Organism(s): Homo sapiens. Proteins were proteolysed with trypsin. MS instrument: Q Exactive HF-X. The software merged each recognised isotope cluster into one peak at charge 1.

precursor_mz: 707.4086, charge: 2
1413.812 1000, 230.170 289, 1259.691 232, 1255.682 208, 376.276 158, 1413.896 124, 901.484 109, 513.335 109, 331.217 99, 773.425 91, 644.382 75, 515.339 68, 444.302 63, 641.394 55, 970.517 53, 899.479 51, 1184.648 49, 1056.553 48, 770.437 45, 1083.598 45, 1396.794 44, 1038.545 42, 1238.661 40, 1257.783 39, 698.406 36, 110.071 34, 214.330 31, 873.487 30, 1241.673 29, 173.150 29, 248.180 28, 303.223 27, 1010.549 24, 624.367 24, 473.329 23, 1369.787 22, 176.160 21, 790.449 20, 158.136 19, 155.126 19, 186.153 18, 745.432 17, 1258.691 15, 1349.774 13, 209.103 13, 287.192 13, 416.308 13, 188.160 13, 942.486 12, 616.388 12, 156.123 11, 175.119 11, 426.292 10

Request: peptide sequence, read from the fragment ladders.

The 2+ precursor ion, m/z 707.4086, has neutral mass 1412.803 Da.

The y series is read from the C-terminus and starts from water plus a proton (19.018):
y1 376.276: +357.258 = K(+229.16)
y2 513.335: +137.059 = H
y3 641.394: +128.059 = Q
y4 770.437: +129.043 = E
y5 899.479: +129.042 = E
y6 970.517: +71.038 = A
y7 1083.598: +113.081 = L/I
Step from the last y ion to MH+: 330.21 = T with the terminal +229.16

b ladder (N-terminus first), start = proton (1.007):
b1 331.217: +330.210 = T with the terminal +229.16
b2 444.302: +113.085 = L/I
b3 515.339: +71.037 = A
b4 644.382: +129.043 = E
b5 773.425: +129.043 = E
b6 901.484: +128.059 = Q
b7 1038.545: +137.061 = H
From the last b ion up to MH+ less water: 357.25 = K(+229.16)

The assignment is [+229.1629]-TLAEEQHK[+229.1629], and calculation gives its mass as 1412.803 Da. Note that the steps do not separate L from I.

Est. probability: 0.99
Fragment ions: 110.071 (imm(H)); 230.170 (whole tag); 303.223 (a(1)); 331.217 (b(1)); 376.276 (y(1)); 416.308 (a(2)); 426.292 (b(2)-H2O); 444.302 (b(2)); 513.335 (y(2)); 515.339 (b(3)); 616.388 (a(4)); 624.367 (y(3)-NH3); 641.394 (y(3)); 644.382 (b(4)); 698.406 (precursor-H2O++); 745.432 (a(5)); 770.437 (y(4)); 773.425 (b(5)); 873.487 (a(6)); 899.479 (y(5)); 901.484 (b(6)); 970.517 (y(6)); 1010.549 (a(7)); 1038.545 (b(7)); 1083.598 (y(7)); 1413.812 (precursor)